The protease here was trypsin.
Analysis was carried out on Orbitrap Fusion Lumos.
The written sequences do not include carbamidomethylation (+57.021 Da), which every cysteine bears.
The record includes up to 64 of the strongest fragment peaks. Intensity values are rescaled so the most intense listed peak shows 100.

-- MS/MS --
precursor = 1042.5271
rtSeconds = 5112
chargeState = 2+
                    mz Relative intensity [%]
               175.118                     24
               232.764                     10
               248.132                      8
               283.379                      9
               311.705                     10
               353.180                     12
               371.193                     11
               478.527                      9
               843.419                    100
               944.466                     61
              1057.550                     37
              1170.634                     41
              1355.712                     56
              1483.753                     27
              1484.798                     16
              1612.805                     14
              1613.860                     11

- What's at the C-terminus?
  That is arginine (R).

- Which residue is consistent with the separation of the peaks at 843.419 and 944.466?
  Delta = 101.047; match: threonine (T) (residue mass 101.048).

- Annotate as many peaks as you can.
  y1: 175.118
b3-H2O: 353.180
b3: 371.193
y7: 843.419
y8: 944.466
y9: 1057.550
y10: 1170.634
y12: 1355.712
y14: 1612.805

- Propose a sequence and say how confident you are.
  ELQTEQGQLLTPEEVVDR
Estimated confidence: very high, 99%

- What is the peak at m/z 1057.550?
  m/z 1057.550 is assigned as y9, that is, the last 9 residues (LTPEEVVDR), charge 1+.

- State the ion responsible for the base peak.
  The peak at m/z 843.419 is y7: the last 7 residues (PEEVVDR), charge 1+.

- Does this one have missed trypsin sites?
  No, none.